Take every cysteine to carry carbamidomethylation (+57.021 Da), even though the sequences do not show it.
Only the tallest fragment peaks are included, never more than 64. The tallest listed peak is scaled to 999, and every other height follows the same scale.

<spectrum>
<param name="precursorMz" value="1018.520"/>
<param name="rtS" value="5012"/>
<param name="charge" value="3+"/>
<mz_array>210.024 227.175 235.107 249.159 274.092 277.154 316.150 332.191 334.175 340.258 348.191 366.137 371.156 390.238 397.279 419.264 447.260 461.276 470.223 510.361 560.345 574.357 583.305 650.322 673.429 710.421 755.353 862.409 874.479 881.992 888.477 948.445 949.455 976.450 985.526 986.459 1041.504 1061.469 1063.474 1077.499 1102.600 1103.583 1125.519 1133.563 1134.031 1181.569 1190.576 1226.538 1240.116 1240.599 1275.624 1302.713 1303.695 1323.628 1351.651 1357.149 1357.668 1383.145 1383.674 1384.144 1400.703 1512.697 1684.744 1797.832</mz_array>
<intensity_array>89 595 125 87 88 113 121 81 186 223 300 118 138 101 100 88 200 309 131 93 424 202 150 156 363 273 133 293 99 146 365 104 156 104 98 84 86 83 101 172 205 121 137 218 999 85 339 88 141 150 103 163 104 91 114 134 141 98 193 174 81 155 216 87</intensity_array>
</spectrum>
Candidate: LLIYAVLPTGDVIGDSAKYDVEN(deam)CLANK picked at isotope +1 (0.30); or LLIYAVLPTGDVIGDSAKYDVENCLAN(deam)K picked at isotope +1 (0.05)
Precursor neutral mass: 3052.538 Da (M+1 peak)
Interpreted peaks under the best match: 227.175 -> b2 | 332.191 -> y3 | 334.175 -> internal YAV | 340.258 -> b3 | 348.191 -> internal IYA | 371.156 -> internal PTGD | 390.238 -> internal LIY | 447.260 -> internal IYAV | 461.276 -> internal LIYA | 470.223 -> internal PTGDV | 574.357 -> b5 | 583.305 -> internal PTGDVI | 673.429 -> b6 | 948.445 -> y8 | 949.455 -> y8 isotope | 1063.474 -> y9 | 1102.600 -> b21++ | 1125.519 -> y21-NH3++ | 1134.031 -> y21++ | 1181.569 -> y22-H2O++ | 1190.576 -> y22++ | 1226.538 -> y10 | 1240.116 -> y23++ | 1275.624 -> y24++ | 1357.149 -> y25++ | 1512.697 -> y13 | 1684.744 -> y15 | 1797.832 -> y16

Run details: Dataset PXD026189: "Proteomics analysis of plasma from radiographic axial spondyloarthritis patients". Sample: Homo sapiens. Plasma proteomics of biologic-naive axial spondyloarthritis patients before and during treatment with the TNF inhibitor adalimumab, sampled at baseline, day 3-5, week 2 and week 14. Patients were classified as responders or non-responders by ASAS20 at week 14 to find markers of treatment effect and response. Sample conditions: material: depleted plasma; treatment: adalimumab; clinical group: axial spondyloarthritis, responder. Proteolysis: trypsin. Mass spectrometer used: Q Exactive HF.